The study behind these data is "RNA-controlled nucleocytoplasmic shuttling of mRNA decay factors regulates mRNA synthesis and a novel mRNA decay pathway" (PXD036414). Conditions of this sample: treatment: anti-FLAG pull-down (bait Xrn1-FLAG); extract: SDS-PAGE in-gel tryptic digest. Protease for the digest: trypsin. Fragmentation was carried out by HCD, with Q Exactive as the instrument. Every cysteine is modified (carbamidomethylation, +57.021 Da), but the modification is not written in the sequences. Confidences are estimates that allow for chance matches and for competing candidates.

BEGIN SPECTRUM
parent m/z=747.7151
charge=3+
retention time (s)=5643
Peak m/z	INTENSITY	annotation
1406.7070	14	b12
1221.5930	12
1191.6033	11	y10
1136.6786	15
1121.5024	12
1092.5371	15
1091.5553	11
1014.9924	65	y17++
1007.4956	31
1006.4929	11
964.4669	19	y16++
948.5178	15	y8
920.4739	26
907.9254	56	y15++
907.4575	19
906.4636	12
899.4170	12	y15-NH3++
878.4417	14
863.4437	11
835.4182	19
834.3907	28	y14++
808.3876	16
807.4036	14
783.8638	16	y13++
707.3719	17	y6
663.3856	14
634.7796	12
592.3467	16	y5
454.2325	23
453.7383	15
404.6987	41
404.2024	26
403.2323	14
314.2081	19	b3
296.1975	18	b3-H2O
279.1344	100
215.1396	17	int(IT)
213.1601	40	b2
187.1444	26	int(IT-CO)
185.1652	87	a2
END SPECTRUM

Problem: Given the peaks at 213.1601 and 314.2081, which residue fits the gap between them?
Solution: gap=101.0480; residue=threonine (T); residue mass=101.0477

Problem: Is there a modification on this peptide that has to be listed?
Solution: No modifications to list.

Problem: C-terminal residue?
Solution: K, lysine.

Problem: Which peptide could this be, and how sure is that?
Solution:
1. VITLFTCSQNELQDSMVKK (confident)

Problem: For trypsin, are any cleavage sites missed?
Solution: The enzyme failed to cut after K18, giving a count of 1.

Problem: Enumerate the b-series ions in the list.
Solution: b2, b3 and b12.

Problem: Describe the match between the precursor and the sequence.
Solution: Compared with the calculated m/z (747.7133), the error amounts to +2.4 ppm.

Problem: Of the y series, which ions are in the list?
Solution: y5, y6, y8, y10, y13, y14, y15, y16 and y17.